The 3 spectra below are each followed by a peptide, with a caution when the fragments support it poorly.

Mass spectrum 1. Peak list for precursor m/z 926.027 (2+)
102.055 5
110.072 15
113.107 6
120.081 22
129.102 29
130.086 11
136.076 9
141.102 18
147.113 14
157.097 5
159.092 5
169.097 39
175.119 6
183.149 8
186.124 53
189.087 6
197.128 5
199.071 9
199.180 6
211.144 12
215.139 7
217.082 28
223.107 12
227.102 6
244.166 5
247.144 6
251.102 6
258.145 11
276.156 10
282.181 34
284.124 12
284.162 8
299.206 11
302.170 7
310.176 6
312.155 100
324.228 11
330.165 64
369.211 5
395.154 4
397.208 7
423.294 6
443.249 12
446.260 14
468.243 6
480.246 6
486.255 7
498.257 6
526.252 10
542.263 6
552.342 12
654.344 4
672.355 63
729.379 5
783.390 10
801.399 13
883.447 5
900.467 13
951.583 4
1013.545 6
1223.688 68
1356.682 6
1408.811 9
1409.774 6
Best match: DTIIK[+57.0215]PLLVEPEGLEK (very likely, 90%)
Fragment matches:
102.055 5 imm(E)
110.072 15 unknown
113.107 6 unknown
120.081 22 unknown
129.102 29 y1-H2O+
130.086 11 y1-NH3+
136.076 9 unknown
141.102 18 unknown
147.113 14 y1+
157.097 5 unknown
159.092 5 unknown
169.097 39 unknown
175.119 6 unknown
183.149 8 int. PL-CO
186.124 53 unknown
189.087 6 a2+
197.128 5 int. TI-H2O
199.071 9 b2-H2O+
199.180 6 unknown
211.144 12 int. PL
215.139 7 int. TI
217.082 28 b2+
223.107 12 unknown
227.102 6 int. EP
244.166 5 unknown
247.144 6 unknown
251.102 6 unknown
258.145 11 y2-H2O+
276.156 10 y2+
282.181 34 unknown
284.124 12 int. PEG
284.162 8 unknown
299.206 11 int. IK[+57.0215]
302.170 7 a3+
310.176 6 unknown
312.155 100 b3-H2O+
324.228 11 int. PLL
330.165 64 b3+
369.211 5 unknown
395.154 4 unknown
397.208 7 int. PEGL
423.294 6 int. PLLV
443.249 12 b4+
446.260 14 y4+
468.243 6 unknown
480.246 6 unknown
486.255 7 unknown
498.257 6 unknown
526.252 10 int. PEGLE
542.263 6 unknown
552.342 12 int. PLLVE
654.344 4 y6-H2O+
672.355 63 y6+
729.379 5 unknown
783.390 10 y7-H2O+
801.399 13 y7+
883.447 5 y8-NH3+
900.467 13 y8+
951.583 4 b8+
1013.545 6 y9+
1223.688 68 y11+
1356.682 6 unknown
1408.811 9 y12+
1409.774 6 unknown

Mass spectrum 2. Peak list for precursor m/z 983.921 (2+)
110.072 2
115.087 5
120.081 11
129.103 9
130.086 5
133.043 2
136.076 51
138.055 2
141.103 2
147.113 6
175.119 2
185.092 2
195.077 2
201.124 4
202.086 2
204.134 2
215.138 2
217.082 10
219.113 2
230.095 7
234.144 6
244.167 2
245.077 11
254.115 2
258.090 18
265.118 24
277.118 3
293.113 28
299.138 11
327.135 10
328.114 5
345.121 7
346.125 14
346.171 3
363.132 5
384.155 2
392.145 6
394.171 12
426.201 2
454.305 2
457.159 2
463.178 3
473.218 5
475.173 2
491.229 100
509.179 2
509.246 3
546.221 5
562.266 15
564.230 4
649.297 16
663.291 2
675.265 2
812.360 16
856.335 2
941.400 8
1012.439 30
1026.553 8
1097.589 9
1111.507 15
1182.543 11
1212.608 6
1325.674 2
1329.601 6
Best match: YETDEFAVAEYSAPC[+57.0215]SK (near certain, 99%)
Fragment matches:
110.072 2 unknown
115.087 5 unknown
120.081 11 imm(F)
129.103 9 y1-H2O+
130.086 5 y1-NH3+
133.043 2 imm(C(cam))
136.076 51 imm(Y)
138.055 2 unknown
141.103 2 unknown
147.113 6 y1+
175.119 2 unknown
185.092 2 unknown
195.077 2 unknown
201.124 4 unknown
202.086 2 unknown
204.134 2 unknown
215.138 2 unknown
217.082 10 int. TD
219.113 2 int. FA
230.095 7 int. PC[+57.0215]-CO
234.144 6 y2+
244.167 2 unknown
245.077 11 int. DE
254.115 2 unknown
258.090 18 int. PC[+57.0215]
265.118 24 a2+
277.118 3 int. EF
293.113 28 b2+
299.138 11 unknown
327.135 10 unknown
328.114 5 int. ETD-H2O
345.121 7 int. PC[+57.0215]S
346.125 14 int. ETD
346.171 3 unknown
363.132 5 unknown
384.155 2 unknown
392.145 6 int. DEF
394.171 12 y3+
426.201 2 unknown
454.305 2 unknown
457.159 2 unknown
463.178 3 int. DEFA
473.218 5 y4-H2O+
475.173 2 unknown
491.229 100 y4+
509.179 2 unknown
509.246 3 unknown
546.221 5 unknown
562.266 15 y5+
564.230 4 unknown
649.297 16 y6+
663.291 2 unknown
675.265 2 unknown
812.360 16 y7+
856.335 2 b7+
941.400 8 y8+
1012.439 30 y9+
1026.553 8 unknown
1097.589 9 unknown
1111.507 15 y10+
1182.543 11 y11+
1212.608 6 unknown
1325.674 2 unknown
1329.601 6 y12+

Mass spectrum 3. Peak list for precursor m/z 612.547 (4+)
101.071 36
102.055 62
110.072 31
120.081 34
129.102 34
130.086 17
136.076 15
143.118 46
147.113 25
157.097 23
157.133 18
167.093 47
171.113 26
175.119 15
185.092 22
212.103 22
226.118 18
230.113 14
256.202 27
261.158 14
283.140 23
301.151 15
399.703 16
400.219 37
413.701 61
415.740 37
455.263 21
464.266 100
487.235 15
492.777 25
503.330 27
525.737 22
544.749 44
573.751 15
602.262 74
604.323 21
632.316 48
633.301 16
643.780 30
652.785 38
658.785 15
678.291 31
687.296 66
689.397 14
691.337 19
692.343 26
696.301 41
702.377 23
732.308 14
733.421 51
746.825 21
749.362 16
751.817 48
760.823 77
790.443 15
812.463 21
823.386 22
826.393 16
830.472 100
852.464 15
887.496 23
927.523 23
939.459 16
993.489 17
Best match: NRDFVH[+57.0215]FDDTSEPPTETVRK (likely, 80%) / [+57.0215]-NRDFVHFDDTSEPPTETVRK (long shot, 10%)
Localization is not certain.
Fragment matches (top candidate):
101.071 36 unknown
102.055 62 imm(E)
110.072 31 imm(H)
120.081 34 imm(F)
129.102 34 y1-H2O+
130.086 17 y1-NH3+
136.076 15 unknown
143.118 46 unknown
147.113 25 y1+
157.097 23 unknown
157.133 18 unknown
167.093 47 unknown
171.113 26 unknown
175.119 15 unknown
185.092 22 unknown
212.103 22 unknown
226.118 18 unknown
230.113 14 unknown
256.202 27 unknown
261.158 14 unknown
283.140 23 unknown
301.151 15 unknown
399.703 16 unknown
400.219 37 unknown
413.701 61 b6++
415.740 37 y7++
455.263 21 y8-H2O++
464.266 100 y8++
487.235 15 b7++
492.777 25 unknown
503.330 27 y4+
525.737 22 unknown
544.749 44 b8++
573.751 15 unknown
602.262 74 b9++
604.323 21 a5+
632.316 48 b5+
633.301 16 unknown
643.780 30 b10-H2O++
652.785 38 b10++
658.785 15 unknown
678.291 31 unknown
687.296 66 b11-H2O++
689.397 14 unknown
691.337 19 unknown
692.343 26 unknown
696.301 41 b11++
702.377 23 unknown
732.308 14 unknown
733.421 51 y6+
746.825 21 unknown
749.362 16 unknown
751.817 48 b12-H2O++
760.823 77 b12++
790.443 15 unknown
812.463 21 y7-H2O+
823.386 22 unknown
826.393 16 b6+
830.472 100 y7+
852.464 15 unknown
887.496 23 unknown
927.523 23 y8+
939.459 16 unknown
993.489 17 unknown

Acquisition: The study's record names Homo sapiens and Mus musculus. The study profiles the proteome of exosomes and exomeres from cancer cell lines, tissue explants, plasma and other bodily fluids to find pan-exosome markers and cancer-specific exosomal protein biomarkers. The sample was digested using trypsin. The spectra were recorded with HCD fragmentation.